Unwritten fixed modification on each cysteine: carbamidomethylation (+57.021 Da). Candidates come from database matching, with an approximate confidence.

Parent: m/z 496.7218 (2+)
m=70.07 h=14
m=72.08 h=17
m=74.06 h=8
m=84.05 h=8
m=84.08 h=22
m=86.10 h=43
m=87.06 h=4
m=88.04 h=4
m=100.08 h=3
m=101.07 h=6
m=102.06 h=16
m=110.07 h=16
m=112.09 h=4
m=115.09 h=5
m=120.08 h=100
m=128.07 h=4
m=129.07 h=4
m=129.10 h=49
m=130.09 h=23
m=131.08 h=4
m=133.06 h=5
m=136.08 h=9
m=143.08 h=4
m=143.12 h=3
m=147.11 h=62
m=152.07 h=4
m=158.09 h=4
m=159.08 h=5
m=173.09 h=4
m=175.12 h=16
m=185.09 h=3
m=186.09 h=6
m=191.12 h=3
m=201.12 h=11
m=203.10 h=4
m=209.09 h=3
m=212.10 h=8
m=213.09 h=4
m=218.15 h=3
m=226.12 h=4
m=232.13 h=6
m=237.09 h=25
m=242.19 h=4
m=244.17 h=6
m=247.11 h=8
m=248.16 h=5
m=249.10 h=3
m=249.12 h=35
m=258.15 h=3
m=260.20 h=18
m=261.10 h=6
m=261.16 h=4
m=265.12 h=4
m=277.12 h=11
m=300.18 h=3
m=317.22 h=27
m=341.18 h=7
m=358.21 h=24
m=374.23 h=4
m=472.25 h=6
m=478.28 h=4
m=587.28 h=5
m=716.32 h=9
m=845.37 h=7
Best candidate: FEEDNPNK (confident, 99%)
Mods: none | Explained intensity: 55% | Bonds covered: 7 of 7 | Order taken from the database: none
Peak assignments: 147.11 = y1, 261.16 = y2, 358.21 = y3, 472.25 = y4, 587.28 = y5, 716.32 = y6, 845.37 = y7, 277.12 = b2, 129.10 = y1-H2O, 130.09 = y1-NH3, 341.18 = y3-NH3, 249.12 = a2, 212.10 = int NP, 70.07 = P immonium, 84.05 = E-H2O immonium, 84.08 = K-NH3 immonium, 87.06 = N immonium, 88.04 = D immonium, 102.06 = E immonium, 120.08 = F immonium

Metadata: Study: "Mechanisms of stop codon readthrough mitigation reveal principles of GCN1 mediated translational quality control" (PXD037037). The study covers Caenorhabditis elegans and Homo sapiens. Digested with trypsin. Measured on Q Exactive HF (HCD).